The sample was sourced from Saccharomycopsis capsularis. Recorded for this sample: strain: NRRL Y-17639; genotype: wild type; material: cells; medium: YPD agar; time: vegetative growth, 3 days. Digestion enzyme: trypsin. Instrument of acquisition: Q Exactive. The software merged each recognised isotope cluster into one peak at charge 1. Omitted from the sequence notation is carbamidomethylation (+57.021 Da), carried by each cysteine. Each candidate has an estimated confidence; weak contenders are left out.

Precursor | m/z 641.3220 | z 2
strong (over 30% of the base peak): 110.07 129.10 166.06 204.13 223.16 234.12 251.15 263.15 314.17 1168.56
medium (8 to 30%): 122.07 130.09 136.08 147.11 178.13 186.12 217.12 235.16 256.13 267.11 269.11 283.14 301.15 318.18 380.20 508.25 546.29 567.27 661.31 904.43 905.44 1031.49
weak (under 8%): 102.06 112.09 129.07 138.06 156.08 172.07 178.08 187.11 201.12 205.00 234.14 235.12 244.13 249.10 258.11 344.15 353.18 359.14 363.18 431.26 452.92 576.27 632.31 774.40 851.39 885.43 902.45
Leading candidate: no peptide assigned